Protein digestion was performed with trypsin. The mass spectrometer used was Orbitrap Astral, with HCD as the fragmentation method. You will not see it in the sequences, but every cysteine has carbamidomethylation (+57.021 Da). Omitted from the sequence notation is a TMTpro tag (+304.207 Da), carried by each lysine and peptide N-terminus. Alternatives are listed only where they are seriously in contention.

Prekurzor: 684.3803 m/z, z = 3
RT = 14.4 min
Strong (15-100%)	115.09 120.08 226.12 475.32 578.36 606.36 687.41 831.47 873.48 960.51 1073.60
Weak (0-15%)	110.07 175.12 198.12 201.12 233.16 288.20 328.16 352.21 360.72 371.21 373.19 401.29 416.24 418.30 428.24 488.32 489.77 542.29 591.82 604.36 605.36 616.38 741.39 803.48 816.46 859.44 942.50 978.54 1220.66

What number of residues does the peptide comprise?
16 amino acid residues.

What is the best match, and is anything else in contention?
LGMPQFLSGEAQSLLR
Match probability: 99%

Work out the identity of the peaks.
b3	606.36
immonium F	120.08
y9	960.51
b5	831.47
int PQ	226.12
b2	475.32
y8	873.48
y10	1073.60
y6	687.41
a3	578.36
y1	175.12
y11	1220.66
b1	418.30
y8-H2O++	428.24
b6	978.54
y5	616.38
y7	816.46
y4	488.32
int PQ-CO	198.12
int LS	201.12
int PQF	373.19
a5	803.48
y9-H2O	942.50
y3	401.29
y2	288.20

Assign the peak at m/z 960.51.
The signal at m/z 960.51 corresponds to y9, namely the last 9 residues (SGEAQSLLR), charge 1+.

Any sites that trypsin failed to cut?
No, none.

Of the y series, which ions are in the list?
y1, y2, y3, y4, y5, y6, y7, y8, y9, y10 and y11.

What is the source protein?
Ribosomal protein S6 kinase alpha-2 (RPS6KA2, Q15349), residues 276 to 291.